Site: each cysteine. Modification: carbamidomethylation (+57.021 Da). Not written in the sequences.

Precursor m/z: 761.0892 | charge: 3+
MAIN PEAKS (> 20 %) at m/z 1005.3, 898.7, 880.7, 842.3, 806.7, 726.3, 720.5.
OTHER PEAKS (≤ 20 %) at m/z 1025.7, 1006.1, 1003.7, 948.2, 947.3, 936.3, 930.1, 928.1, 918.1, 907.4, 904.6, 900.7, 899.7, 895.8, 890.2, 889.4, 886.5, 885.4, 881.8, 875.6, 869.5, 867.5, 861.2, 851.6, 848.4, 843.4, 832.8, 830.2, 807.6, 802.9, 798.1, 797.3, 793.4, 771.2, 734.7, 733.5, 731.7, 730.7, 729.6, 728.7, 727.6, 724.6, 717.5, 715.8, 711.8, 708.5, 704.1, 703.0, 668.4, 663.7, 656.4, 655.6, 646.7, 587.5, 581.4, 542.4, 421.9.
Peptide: ASIDVIAATENIKLPNAGTQVR
Confidence: 99%
Alternatives: n/a
Mods: none | Molecular formula: C98H169N29O33 | Monoisotopic mass: 2280.2438 Da | Mass error: +0.9 ppm | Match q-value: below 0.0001 | Source protein: Integrin alpha-6 (ITGA6, E1BFQ6) | Measured neutral mass: 2280.246 Da | Order not shown by the fragments: A1-I3, I6-A7, T9-R22
Ions assigned: 421.9 y8^2+ or b9^2+, 542.4 y10^2+ or y5-H2O, 581.4 b6-H2O, 720.5 y13^2+ or b14^2+, 771.2 y14^2+, 806.7 y15^2+, 842.3 y8 or y16^2+, 898.7 y17^2+, 948.2 y18^2+, 1005.3 y19^2+

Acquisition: Species of origin: Bos taurus. Recorded for this sample: material: follicular fluid extracellular vesicles; setting: small antral follicles 3-6 mm; extract: SDS-PAGE 10 bands, in-gel trypsin digest. enzyme=trypsin. Acquisition instrument: LTQ Orbitrap Velos. Low-resolution MS/MS; allow 0.5 m/z on fragment masses.